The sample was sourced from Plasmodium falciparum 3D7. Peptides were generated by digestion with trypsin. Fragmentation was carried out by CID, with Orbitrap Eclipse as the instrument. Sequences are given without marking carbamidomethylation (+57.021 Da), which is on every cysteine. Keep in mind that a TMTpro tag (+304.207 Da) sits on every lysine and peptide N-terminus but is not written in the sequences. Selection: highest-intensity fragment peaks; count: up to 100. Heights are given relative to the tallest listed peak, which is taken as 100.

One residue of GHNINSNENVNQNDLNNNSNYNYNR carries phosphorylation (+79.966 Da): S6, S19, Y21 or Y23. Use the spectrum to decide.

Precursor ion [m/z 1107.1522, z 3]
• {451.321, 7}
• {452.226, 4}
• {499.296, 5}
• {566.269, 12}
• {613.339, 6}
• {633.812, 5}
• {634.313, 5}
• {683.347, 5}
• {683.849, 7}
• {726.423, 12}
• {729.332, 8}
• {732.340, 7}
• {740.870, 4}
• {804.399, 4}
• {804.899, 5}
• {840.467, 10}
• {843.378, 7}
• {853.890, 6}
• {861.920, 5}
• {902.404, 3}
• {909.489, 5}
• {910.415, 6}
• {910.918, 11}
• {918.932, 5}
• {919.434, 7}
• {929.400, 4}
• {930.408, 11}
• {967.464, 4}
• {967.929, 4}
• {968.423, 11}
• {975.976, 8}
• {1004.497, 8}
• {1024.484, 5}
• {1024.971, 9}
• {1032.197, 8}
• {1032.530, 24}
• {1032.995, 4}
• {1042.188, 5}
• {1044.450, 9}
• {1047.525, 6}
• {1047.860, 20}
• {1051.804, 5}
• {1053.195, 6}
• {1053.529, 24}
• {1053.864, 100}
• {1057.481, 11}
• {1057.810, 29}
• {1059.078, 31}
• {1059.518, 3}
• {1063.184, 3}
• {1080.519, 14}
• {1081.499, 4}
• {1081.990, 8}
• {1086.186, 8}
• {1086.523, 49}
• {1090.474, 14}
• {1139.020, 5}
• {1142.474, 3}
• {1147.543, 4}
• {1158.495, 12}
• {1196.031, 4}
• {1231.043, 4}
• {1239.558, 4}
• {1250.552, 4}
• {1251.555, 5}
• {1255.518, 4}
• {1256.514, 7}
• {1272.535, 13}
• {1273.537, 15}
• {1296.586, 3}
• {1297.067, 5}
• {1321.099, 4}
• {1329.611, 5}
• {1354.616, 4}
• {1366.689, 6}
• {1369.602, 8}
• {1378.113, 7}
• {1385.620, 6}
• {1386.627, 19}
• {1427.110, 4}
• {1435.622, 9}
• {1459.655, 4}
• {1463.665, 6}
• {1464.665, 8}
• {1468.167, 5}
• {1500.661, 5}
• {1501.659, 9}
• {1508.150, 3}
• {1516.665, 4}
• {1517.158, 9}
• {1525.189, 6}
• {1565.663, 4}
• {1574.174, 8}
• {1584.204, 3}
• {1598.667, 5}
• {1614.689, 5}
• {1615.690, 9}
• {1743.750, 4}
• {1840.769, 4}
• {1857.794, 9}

Supporting ion data: y7 at 930.408, y9 at 1158.495 and y10 at 1272.535. Fit: S6, not S19. The ions y7 at 930.408, y9 at 1158.495 and y10 at 1272.535 fit S6 and not Y21. When tested against y4 at 566.269, y9 at 1158.495 and y10 at 1272.535, the placement at S6 holds and the placement at Y23 does not. Answer: S6 (GHNINS(ph)NENVNQNDLNNNSNYNYNR).

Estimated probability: 0.99
Interpreted peaks: y3 = 452.226, b2 = 499.296, y4 = 566.269, b3 = 613.339, b9-H3PO4++ = 633.812, b9-H3PO4++ 13C = 634.313, b10-H3PO4++ = 683.347, b10-H3PO4++ 13C = 683.849, b4 = 726.423, y5 = 729.332, b10++ = 732.340, b12-H3PO4++ = 804.399, b12-H3PO4++ 13C = 804.899, b5 = 840.467, y6 = 843.378, b6-H3PO4 = 909.489, b13++ = 910.415, b13++ 13C = 910.918, b14-H3PO4++ = 918.932, b14-H3PO4++ 13C = 919.434, y7 = 930.408, b14++ = 967.929, y8 = 1044.450, y9 = 1158.495, b8 = 1250.552, b8 13C = 1251.555, y10-NH3 = 1255.518, y10 = 1272.535, y10 13C = 1273.537, y11 = 1385.620, b10 = 1463.665, b10 13C = 1464.665, y12 = 1500.661, y12 13C = 1501.659, y13 = 1614.689